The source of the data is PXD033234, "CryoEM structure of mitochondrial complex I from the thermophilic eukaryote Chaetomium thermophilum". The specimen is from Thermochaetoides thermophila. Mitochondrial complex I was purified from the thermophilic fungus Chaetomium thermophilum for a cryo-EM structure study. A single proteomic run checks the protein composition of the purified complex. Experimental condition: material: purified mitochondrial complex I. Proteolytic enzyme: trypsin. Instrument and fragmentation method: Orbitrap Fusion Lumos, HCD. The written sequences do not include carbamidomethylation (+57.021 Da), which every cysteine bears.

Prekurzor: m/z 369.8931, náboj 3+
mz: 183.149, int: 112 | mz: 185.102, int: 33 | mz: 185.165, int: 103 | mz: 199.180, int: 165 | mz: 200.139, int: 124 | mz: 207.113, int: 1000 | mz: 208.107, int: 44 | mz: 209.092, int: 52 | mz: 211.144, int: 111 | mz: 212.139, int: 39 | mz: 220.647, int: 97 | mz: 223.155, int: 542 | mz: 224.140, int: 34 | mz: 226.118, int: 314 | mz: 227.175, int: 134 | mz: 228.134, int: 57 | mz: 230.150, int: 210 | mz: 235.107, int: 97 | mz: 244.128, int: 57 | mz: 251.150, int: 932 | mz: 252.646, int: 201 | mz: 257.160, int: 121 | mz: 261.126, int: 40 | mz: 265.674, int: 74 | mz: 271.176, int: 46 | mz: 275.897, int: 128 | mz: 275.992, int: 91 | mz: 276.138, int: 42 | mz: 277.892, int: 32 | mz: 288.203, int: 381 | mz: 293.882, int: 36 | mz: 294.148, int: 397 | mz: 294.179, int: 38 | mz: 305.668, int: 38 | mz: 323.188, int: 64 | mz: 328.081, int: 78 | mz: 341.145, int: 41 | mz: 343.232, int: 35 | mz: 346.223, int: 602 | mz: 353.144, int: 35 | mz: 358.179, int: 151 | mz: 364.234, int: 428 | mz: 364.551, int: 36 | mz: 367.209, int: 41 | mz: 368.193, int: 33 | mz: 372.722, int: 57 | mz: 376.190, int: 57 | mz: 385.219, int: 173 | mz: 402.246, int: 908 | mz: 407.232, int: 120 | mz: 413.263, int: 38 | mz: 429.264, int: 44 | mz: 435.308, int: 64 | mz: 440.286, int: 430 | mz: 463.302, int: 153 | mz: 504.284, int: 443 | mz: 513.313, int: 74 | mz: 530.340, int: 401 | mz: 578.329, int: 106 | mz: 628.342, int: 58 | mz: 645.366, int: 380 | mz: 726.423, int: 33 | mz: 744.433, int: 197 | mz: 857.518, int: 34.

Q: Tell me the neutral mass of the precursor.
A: Computed: 1106.657 Da. Method: (m/z − 1.00728) × 3.

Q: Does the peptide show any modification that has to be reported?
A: No modifications to list.

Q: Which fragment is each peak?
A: y2 +IR at 288.203; y3 +N at 402.246; y4 +K at 530.340; y4 2+ at 265.674; y5 +D at 645.366; y5 2+ at 323.188; y6 +V at 744.433; y6 2+ at 372.722; y7 +L at 857.518; y7 2+ at 429.264; b2 +HL at 251.150; b3 +L at 364.234; b4 +V at 463.302; b5 +D at 578.329; y2-NH3 at 271.176; y3-NH3 at 385.219; y4-NH3 at 513.313; y4-NH3 2+ at 257.160; y5-NH3 at 628.342; y6-H2O at 726.423; b3-H2O at 346.223; a2 at 223.155; a4 at 435.308; int. LL-CO at 199.180; int. NI-CO at 200.139; int. LL at 227.175; int. NI at 228.134; int. DK at 244.128

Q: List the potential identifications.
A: HLLVDKNIR
Confidence: confident

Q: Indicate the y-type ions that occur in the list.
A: y2, y3, y4, y5, y6 and y7.

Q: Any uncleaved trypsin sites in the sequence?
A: No cut occurred after K6, so the count is 1.

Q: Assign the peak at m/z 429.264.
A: The peak at m/z 429.264 is assigned to y7 2+, which represents the last 7 residues (LVDKNIR), charge 2+.

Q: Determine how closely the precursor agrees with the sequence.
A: Theoretical m/z 369.8926; mass error +1.3 ppm.